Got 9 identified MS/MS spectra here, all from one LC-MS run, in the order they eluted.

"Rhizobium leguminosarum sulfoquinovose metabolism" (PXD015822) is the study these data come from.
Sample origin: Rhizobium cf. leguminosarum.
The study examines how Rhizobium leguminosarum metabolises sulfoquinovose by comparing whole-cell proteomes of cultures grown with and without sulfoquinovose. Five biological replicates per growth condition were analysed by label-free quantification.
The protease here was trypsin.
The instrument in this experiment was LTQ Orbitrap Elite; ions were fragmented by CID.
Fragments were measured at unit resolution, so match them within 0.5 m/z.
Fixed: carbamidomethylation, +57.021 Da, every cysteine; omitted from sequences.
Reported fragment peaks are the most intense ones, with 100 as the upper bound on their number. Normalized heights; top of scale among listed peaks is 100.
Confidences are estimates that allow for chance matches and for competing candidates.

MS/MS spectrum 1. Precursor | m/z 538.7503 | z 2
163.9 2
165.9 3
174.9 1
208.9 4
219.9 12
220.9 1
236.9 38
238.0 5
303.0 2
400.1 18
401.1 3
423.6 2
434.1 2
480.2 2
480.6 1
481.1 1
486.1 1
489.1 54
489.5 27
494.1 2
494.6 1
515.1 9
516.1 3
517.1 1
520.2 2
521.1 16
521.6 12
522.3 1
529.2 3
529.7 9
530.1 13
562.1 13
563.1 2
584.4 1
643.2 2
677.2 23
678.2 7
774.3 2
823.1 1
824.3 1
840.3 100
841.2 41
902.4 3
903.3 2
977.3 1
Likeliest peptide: VHYDQMQR
Reliability: 0.99
Matched intensity: 74%; Neutral mass: 1075.486 Da
Explained peaks: 840.3 y6 | 489.1 y7 2+ | 841.2 y6 13C | 236.9 b2 | 677.2 y5 | 400.1 b3 | 562.1 y4 | 529.7 p-H2O 2+ | 515.1 b4 | 678.2 y5 13C | 208.9 a2 | 401.1 b3 13C | 902.4 b7 | 516.1 b4 13C | 563.1 y4 13C | 643.2 b5 | 903.3 b7 13C | 434.1 y3 | 774.3 b6

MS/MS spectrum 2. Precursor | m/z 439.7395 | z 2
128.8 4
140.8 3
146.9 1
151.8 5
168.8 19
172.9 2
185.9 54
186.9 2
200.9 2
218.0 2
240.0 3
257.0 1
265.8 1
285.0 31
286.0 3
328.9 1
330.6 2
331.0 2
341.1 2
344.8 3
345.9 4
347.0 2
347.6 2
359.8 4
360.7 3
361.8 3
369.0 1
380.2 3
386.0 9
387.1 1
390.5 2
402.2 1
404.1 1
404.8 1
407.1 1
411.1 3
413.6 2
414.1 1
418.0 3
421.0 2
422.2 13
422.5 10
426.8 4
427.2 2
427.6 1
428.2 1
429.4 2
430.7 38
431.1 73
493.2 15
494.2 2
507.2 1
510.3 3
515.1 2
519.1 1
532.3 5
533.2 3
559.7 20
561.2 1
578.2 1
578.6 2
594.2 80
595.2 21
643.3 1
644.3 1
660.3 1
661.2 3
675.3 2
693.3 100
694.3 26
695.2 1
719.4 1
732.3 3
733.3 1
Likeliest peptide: GQVTFQAK
Reliability: 0.99
Matched intensity: 70%; Neutral mass: 877.464 Da
Explained peaks: 693.3 y6 | 594.2 y5 | 431.1 p-H2O 2+ | 185.9 b2 | 285.0 b3 | 694.3 y6 13C | 595.2 y5 13C | 168.8 b2-NH3 | 493.2 y4 | 386.0 b4 | 661.2 b6 | 732.3 b7 | 411.1 y7 2+ | 218.0 y2 | 494.2 y4 13C | 387.1 b4 13C | 733.3 b7 13C

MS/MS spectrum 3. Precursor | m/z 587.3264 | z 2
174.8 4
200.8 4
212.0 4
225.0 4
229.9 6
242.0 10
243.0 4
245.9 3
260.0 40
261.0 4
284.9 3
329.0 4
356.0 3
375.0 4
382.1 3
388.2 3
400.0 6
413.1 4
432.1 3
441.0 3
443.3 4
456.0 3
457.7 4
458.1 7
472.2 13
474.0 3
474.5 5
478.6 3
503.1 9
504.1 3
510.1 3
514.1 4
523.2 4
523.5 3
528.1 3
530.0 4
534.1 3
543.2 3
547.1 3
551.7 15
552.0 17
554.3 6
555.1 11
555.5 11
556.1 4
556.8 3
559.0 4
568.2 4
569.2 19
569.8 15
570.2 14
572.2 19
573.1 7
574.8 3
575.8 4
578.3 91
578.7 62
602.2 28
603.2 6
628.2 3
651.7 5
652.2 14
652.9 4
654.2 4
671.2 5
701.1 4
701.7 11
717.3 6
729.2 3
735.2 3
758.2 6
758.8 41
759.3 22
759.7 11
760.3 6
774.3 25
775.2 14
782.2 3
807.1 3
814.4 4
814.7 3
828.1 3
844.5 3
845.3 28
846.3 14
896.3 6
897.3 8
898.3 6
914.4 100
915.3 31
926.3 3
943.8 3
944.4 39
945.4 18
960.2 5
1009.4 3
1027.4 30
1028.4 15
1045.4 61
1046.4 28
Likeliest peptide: KTVAGDVGADLK
Reliability: 0.99
Matched intensity: 58%; Neutral mass: 1172.638 Da
Explained peaks: 914.4 b10 | 578.3 p-H2O 2+ | 1045.4 y11 | 260.0 y2 | 944.4 y10 | 915.3 b10 13C | 1027.4 b11 | 1046.4 y11 13C | 845.3 y9 | 602.2 y6 | 774.3 y8 | 572.2 b6 | 945.4 y10 13C | 846.3 y9 13C | 775.2 y8 13C | 555.1 b6-NH3 | 242.0 y2-H2O | 503.1 y5 | 897.3 b10-NH3 | 573.1 b6 13C | 717.3 y7 | 896.3 b10-H2O | 603.2 y6 13C | 898.3 b10-NH3 13C | 671.2 b7 | 329.0 b3 | 375.0 y3 | 654.2 b7-NH3 | 212.0 b2-H2O | 504.1 y5 13C | 382.1 b4-H2O | 1009.4 b11-H2O

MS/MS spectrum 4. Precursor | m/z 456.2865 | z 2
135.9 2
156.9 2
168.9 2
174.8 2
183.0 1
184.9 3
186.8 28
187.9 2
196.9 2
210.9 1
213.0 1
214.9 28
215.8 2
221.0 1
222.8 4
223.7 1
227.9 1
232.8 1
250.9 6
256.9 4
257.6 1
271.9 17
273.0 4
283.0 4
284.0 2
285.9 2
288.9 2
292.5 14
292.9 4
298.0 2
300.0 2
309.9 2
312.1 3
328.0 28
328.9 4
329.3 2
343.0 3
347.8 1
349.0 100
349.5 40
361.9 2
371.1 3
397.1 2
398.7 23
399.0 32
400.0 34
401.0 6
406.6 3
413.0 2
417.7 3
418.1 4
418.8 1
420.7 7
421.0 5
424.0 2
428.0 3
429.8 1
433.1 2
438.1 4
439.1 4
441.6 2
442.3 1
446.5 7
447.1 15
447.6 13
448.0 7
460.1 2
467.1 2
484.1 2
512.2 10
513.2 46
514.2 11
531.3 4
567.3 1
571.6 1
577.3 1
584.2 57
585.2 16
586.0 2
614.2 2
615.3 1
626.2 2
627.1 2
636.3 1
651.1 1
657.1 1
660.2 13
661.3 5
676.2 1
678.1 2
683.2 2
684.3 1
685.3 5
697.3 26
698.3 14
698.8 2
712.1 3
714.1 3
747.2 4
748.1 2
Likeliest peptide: DVLALKPR
Reliability: 0.99
Matched intensity: 66%; Neutral mass: 910.558 Da
Explained peaks: 349.0 y6 2+ | 584.2 y5 | 513.2 y4 | 400.0 y3 | 399.0 b4 | 328.0 b3 | 214.9 b2 | 186.8 a2 | 697.3 y6 | 398.7 y7 2+ | 271.9 y2 | 585.2 y5 13C | 447.1 p-H2O 2+ | 292.5 y5 2+ | 698.3 y6 13C | 514.2 y4 13C | 512.2 b5 | 401.0 y3 13C | 371.1 a4 | 196.9 b2-H2O

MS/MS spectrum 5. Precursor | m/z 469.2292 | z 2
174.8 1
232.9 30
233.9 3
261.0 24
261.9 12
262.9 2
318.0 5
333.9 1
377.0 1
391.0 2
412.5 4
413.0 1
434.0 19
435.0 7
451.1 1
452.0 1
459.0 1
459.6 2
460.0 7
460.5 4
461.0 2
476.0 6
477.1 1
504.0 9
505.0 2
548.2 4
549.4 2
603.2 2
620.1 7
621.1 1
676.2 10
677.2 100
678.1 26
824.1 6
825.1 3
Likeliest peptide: IFGWGDSR
Reliability: 0.99
Matched intensity: 87%; Neutral mass: 936.444 Da
Explained peaks: 677.2 y6 | 232.9 a2 | 678.1 y6 13C | 261.0 b2 | 434.0 y4 | 676.2 b6 | 504.0 b4 | 620.1 y5 | 435.0 y4 13C | 460.0 p-H2O 2+ | 476.0 a4 | 824.1 y7 | 318.0 b3 | 412.5 y7 2+ | 825.1 y7 13C | 603.2 y5-NH3 | 505.0 b4 13C | 377.0 y3 | 621.1 y5 13C

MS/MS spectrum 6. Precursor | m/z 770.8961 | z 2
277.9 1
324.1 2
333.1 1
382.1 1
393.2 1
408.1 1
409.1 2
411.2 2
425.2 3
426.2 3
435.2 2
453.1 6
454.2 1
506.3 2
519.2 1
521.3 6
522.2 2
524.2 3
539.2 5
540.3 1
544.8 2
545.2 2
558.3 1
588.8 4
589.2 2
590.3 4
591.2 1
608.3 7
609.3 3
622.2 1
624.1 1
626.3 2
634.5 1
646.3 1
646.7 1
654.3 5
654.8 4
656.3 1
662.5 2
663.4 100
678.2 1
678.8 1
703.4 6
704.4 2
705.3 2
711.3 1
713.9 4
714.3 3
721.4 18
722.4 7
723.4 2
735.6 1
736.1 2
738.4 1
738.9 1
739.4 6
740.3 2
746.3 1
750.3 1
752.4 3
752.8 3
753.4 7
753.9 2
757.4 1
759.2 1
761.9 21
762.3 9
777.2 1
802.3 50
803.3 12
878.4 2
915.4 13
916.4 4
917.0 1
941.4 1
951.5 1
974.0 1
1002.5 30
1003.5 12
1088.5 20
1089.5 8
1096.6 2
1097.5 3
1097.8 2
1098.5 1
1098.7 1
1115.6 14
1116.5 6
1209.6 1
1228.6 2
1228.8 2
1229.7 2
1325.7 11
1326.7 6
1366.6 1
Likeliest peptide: NTPILSLPDAGEGEK
Reliability: 0.99
Matched intensity: 66%; Neutral mass: 1539.778 Da
Explained peaks: 663.4 y13 2+ | 802.3 y8 | 1002.5 y10 | 761.9 p-H2O 2+ | 721.4 b7-H2O | 1115.6 y11 | 915.4 y9 | 803.3 y8 13C | 1003.5 y10 13C | 1325.7 y13 | 608.3 b6-H2O | 1116.5 y11 13C | 739.4 b7 | 521.3 b5-H2O | 1326.7 y13 13C | 539.2 b5 | 590.3 y6 | 916.4 y9 13C | 713.9 y14 2+ | 1097.5 y11-H2O | 1228.6 y12 | 705.3 y7 | 409.1 b4-NH3 | 740.3 b7 13C | 591.2 y6 13C | 540.3 b5 13C

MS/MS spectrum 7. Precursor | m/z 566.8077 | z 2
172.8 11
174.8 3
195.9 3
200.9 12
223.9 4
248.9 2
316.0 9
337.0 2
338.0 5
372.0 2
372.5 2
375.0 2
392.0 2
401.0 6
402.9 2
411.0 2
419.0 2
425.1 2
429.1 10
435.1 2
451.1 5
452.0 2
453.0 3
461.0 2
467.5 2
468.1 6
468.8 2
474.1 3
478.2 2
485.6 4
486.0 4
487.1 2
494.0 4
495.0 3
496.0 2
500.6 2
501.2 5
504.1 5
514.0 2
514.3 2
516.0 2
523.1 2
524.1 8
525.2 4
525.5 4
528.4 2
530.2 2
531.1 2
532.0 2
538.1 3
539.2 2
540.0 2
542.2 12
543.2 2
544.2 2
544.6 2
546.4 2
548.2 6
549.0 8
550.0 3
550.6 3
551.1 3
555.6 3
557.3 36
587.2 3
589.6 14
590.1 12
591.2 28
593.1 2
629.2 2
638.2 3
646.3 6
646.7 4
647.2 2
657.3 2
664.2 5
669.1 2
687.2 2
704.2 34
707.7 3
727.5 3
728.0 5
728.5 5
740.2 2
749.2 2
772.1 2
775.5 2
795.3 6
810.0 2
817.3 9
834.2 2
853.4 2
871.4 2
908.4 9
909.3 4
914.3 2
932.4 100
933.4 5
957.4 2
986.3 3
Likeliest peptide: TVDILSEIDK
Reliability: 0.99
Matched intensity: 52%; Neutral mass: 1131.601 Da
Explained peaks: 932.4 y8 | 557.3 p-H2O 2+ | 704.2 y6 | 591.2 y5 | 200.9 b2 | 542.2 b5 | 172.8 a2 | 429.1 b4 | 316.0 b3 | 817.3 y7 | 524.1 b5-H2O | 504.1 y4 | 933.4 y8 13C | 986.3 b9 | 629.2 b6 | 543.2 b5 13C

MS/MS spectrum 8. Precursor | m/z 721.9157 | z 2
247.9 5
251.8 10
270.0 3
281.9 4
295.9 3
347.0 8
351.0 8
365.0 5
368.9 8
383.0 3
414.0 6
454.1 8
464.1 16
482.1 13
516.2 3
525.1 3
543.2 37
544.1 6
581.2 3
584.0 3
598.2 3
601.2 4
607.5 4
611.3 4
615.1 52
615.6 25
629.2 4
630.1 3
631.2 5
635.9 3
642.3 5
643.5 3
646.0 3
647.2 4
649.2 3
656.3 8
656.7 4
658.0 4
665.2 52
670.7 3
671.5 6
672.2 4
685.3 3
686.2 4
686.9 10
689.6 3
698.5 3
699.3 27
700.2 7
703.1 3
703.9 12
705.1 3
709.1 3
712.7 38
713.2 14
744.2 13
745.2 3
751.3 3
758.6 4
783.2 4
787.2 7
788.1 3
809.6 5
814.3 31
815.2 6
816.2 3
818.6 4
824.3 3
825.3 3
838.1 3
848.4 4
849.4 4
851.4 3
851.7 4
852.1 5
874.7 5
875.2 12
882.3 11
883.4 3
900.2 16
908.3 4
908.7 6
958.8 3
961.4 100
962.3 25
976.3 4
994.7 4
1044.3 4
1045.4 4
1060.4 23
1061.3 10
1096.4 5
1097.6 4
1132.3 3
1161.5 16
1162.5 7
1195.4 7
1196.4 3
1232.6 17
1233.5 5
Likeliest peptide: LPATVFDGVPVVTK
Reliability: 0.99
Matched intensity: 60%; Neutral mass: 1441.817 Da
Explained peaks: 961.4 y9 | 665.2 y13 2+ | 712.7 p-H2O 2+ | 543.2 y5 | 814.3 y8 | 699.3 y7 | 962.3 y9 13C | 1060.4 y10 | 1232.6 y12 | 900.2 b9 | 464.1 b5-H2O | 1161.5 y11 | 744.2 b7 | 482.1 b5 | 882.3 b9-H2O | 1061.3 y10 13C | 347.0 y3 | 454.1 a5 | 700.2 y7 13C | 1162.5 y11 13C | 815.2 y8 13C | 544.1 y5 13C | 365.0 b4-H2O | 1233.5 y12 13C | 642.3 y6 | 247.9 y2 | 1096.4 b11 | 601.2 a6 | 629.2 b6 | 783.2 b8-H2O | 611.3 b6-H2O | 281.9 b3 | 745.2 b7 13C | 383.0 b4 | 883.4 b9-H2O 13C

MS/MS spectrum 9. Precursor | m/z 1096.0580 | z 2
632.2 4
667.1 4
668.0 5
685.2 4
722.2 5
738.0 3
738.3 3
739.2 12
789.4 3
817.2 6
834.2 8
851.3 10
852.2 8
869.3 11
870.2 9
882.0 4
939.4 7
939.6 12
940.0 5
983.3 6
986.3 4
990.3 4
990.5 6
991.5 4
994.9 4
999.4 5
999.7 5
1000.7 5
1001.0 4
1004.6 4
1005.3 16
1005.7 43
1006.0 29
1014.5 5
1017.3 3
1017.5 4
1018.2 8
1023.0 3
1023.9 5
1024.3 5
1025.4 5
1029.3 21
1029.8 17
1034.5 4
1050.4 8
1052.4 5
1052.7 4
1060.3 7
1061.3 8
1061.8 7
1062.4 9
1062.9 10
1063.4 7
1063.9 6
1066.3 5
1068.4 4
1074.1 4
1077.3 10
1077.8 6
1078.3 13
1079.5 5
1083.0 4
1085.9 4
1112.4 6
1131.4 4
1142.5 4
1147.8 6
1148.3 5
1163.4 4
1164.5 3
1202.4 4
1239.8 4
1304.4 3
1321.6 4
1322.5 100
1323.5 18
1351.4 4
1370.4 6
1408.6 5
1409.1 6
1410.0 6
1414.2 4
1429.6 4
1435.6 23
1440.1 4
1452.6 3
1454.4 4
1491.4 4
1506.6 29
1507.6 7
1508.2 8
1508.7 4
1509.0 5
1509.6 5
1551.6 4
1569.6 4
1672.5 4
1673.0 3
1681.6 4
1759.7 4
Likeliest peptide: TIENNIALPLEIMGYSGAER
Reliability: 0.99
Matched intensity: 35%; Neutral mass: 2190.101 Da
Explained peaks: 1322.5 y12 | 1506.6 y14 | 1435.6 y13 | 1323.5 y12 13C | 739.2 y7 or b7-NH3 | 869.3 b8 | 851.3 b8-H2O | 1062.4 b10-NH3 | 870.2 y8 | 1507.6 y14 13C | 1112.4 y10 | 983.3 y9 | 722.2 y7-NH3 | 1509.6 b14 | 1321.6 b12 | 667.1 b6-H2O | 685.2 b6 | 1759.7 b16 | 738.3 b7-H2O | 1452.6 b13